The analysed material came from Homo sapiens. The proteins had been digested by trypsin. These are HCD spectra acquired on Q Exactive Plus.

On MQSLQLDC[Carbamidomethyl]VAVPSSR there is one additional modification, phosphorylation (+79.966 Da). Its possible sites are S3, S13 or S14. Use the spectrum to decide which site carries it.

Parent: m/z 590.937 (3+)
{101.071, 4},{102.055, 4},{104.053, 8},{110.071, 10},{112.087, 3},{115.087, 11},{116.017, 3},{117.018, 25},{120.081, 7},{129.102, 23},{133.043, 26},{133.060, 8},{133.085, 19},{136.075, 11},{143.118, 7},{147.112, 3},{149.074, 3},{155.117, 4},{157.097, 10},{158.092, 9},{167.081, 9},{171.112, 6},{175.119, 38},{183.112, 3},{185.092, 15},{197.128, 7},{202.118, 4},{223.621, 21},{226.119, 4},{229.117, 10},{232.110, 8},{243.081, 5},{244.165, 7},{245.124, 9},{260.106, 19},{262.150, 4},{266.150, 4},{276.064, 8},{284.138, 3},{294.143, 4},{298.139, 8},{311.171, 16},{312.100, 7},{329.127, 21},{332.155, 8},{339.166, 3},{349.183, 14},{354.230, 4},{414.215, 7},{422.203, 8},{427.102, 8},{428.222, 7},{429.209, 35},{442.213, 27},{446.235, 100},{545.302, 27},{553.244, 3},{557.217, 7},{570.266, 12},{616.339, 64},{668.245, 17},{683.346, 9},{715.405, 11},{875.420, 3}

S3, not S13, is consistent with y4 at 446.235, y5 at 545.302 and y6 at 616.339. y4 at 446.235, y5 at 545.302 and y6 at 616.339 can be explained by S3 but not by S14. It is on S3, making the peptide MQS[Phospho]LQLDC[Carbamidomethyl]VAVPSSR.

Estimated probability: 99%
Ions assigned: 101.071 is imm Q | 104.053 is imm M | 112.087 is imm R-17 | 133.043 is imm C(cam) | 143.118 is int VA-28 | 157.097 is int PS-28 | 158.092 is y1-17 | 167.081 is int PS-18 | 171.112 is int VA | 175.119 is y1 | 185.092 is int PS | 197.128 is int VP | 223.621 is y4^2 | 229.117 is int LD | 232.110 is a2 | 243.081 is b2-17 | 245.124 is y2-17 | 260.106 is b2 | 262.150 is y2 | 276.064 is int DC[Carbamidomethyl] | 329.127 is b3-98 | 332.155 is y3-17 | 349.183 is y3 | 427.102 is b3 | 428.222 is y4-18 | 429.209 is y4-17 | 442.213 is b4-98 | 446.235 is y4 | 545.302 is y5 | 570.266 is b5-98 | 616.339 is y6 | 668.245 is b5 | 683.346 is b6-98 | 715.405 is y7